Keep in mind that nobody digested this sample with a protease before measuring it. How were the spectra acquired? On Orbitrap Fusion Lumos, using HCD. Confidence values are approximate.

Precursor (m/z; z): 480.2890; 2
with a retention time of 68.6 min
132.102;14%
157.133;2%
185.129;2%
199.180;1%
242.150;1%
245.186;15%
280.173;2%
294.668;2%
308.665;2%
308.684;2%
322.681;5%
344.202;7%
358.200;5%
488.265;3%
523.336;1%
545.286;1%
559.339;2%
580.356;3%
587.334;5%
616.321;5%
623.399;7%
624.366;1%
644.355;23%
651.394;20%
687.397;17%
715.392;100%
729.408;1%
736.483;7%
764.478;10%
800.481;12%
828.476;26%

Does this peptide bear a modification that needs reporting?
Yes, the following: oxidation on M1.

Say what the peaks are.
715.392 is b7 | 828.476 is b8 | 644.355 is b6 | 651.394 is b7-CH4SO | 687.397 is a7 | 245.186 is y2 | 132.102 is y1 | 800.481 is a8 | 764.478 is b8-CH4SO | 322.681 is b6++ | 587.334 is b5 | 358.200 is b7++ | 488.265 is b4 | 580.356 is b6-CH4SO | 559.339 is a5 | 185.129 is internal-LA | 157.133 is internal-LA-CO | 242.150 is internal-GAL | 523.336 is b5-CH4SO

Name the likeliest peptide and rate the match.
{"M(+15.99)RLAVGALL": 0.99}

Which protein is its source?
Serotransferrin (TF, P02787), residues 1 to 9.